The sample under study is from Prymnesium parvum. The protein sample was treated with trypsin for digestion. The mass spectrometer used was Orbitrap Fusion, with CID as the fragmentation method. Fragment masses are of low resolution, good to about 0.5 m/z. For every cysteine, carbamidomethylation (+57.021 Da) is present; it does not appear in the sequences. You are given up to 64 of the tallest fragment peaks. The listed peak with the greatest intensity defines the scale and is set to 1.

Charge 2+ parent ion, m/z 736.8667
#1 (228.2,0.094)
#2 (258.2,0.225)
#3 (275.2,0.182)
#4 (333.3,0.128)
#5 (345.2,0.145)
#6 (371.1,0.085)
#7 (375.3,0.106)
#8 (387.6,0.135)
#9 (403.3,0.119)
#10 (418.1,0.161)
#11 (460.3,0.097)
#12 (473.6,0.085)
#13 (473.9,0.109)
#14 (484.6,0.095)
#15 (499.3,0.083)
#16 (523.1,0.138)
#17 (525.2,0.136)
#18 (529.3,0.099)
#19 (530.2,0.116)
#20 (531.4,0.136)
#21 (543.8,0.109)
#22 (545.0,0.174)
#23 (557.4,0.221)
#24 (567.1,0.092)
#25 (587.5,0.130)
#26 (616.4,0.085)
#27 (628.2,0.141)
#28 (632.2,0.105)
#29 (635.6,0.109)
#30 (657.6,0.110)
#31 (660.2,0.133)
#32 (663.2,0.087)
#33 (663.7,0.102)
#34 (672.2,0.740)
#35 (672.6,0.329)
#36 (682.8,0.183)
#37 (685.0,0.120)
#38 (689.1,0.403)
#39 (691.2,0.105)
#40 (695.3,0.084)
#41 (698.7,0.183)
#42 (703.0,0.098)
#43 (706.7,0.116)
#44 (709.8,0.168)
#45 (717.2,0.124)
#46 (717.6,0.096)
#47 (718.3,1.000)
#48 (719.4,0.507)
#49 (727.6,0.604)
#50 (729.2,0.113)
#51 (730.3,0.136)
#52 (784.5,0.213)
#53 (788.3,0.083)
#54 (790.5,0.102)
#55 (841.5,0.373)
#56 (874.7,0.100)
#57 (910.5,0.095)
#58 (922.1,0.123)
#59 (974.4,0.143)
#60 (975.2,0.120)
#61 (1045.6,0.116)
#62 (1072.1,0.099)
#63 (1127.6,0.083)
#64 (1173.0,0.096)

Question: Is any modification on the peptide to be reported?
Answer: Modifications to report: none.

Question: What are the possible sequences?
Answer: VAAGEAEGVGSQAAQK
Conf.: 99%

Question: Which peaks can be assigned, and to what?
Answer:
258.2 → y(2)-17
275.2 → y(2)
499.3 → b(6)
616.4 → y(13)(2+)
628.2 → b(7)
632.2 → y(6)
689.1 → y(7)
727.6 → parent-18(2+)
784.5 → b(9)
788.3 → y(8)
841.5 → b(10)
974.4 → y(10)
1045.6 → y(11)
1127.6 → b(13)

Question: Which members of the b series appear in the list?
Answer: b6, b7, b9, b10 and b13.

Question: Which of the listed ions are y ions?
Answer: y2, y6, y7, y8, y10, y11 and y13.

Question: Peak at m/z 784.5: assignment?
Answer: Ion: b(9). m/z: 784.5. Corresponds to the first 9 residues (VAAGEAEGV), charge 1+.

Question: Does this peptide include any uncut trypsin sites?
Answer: Missed cleavages: none.